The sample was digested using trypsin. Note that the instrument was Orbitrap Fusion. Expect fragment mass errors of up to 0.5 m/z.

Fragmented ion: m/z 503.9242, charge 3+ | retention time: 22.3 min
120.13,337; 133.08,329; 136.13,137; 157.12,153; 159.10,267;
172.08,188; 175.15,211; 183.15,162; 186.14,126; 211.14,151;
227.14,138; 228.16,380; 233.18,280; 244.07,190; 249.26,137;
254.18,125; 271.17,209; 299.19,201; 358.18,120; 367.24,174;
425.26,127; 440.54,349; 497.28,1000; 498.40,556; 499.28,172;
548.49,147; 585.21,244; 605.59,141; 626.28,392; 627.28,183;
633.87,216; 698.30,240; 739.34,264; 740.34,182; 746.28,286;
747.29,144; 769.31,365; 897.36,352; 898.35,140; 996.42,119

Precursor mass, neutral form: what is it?
Multiplying (m/z − 1.00728) by 3 gives a neutral mass of 1508.751 Da.

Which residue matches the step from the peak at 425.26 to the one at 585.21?
The separation is 159.95, consistent with cysteine (C) with carbamidomethylation at residue mass 160.03.

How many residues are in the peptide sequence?
13 residues.

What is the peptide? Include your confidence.
DQGNVVQALC[+57.0215]HLR
Estimated confidence: very strong, 99%

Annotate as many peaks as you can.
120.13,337 [unknown]; 133.08,329 [unknown]; 136.13,137 [unknown]; 157.12,153 [y1-H2O]; 159.10,267 [unknown];
172.08,188 [unknown]; 175.15,211 [y1]; 183.15,162 [unknown]; 186.14,126 [unknown]; 211.14,151 [unknown];
227.14,138 [unknown]; 228.16,380 [unknown]; 233.18,280 [unknown]; 244.07,190 [b2]; 249.26,137 [unknown];
254.18,125 [unknown]; 271.17,209 [y2-NH3]; 299.19,201 [unknown]; 358.18,120 [unknown]; 367.24,174 [unknown];
425.26,127 [y3]; 440.54,349 [unknown]; 497.28,1000 [unknown]; 498.40,556 [unknown]; 499.28,172 [unknown];
548.49,147 [y9(2+)]; 585.21,244 [y4]; 605.59,141 [y10(2+)]; 626.28,392 [unknown]; 627.28,183 [unknown];
633.87,216 [y11(2+)]; 698.30,240 [y5]; 739.34,264 [unknown]; 740.34,182 [unknown]; 746.28,286 [unknown];
747.29,144 [unknown]; 769.31,365 [y6]; 897.36,352 [y7]; 898.35,140 [y7 13C]; 996.42,119 [y8]